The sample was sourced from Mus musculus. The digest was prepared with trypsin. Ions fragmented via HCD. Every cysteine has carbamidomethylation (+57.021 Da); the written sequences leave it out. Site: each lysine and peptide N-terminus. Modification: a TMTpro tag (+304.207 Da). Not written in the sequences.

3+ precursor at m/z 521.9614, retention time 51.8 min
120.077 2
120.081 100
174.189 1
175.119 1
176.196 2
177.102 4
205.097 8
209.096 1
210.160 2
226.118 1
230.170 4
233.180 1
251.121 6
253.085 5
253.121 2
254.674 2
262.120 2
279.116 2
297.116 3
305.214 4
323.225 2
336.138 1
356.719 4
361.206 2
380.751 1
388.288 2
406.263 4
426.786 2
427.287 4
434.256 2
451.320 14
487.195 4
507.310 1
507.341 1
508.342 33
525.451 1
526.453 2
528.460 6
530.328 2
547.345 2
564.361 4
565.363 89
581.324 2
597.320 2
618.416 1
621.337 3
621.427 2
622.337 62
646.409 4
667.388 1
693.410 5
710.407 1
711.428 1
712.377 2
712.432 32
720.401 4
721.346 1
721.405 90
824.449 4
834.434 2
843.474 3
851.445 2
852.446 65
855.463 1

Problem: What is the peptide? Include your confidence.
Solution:
1) TTDVMFGGK (confidence 99%)

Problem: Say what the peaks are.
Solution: y1+ +K 451.32, y2+ +G 508.34, y2++ 254.67, y3+ +G 565.36, y4+ +F 712.43, y4++ 356.72, y5+ +M 843.47, b1+ +T 406.26, b2+ +T 507.31, b3+ +D 622.34, b4+ +V 721.41, b5+ +M 852.45, b5-H2O+ 834.43, a4+ 693.41, a5+ 824.45, int FG-CO 177.10, int FG 205.10, int MF-CO 251.12, int FGG 262.12, int MF 279.12, int MFG 336.14, imm(F) 120.08, cleaved tag 305.21

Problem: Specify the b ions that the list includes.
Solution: b1, b2, b3, b4 and b5.

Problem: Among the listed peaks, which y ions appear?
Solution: y1, y2, y3, y4 and y5.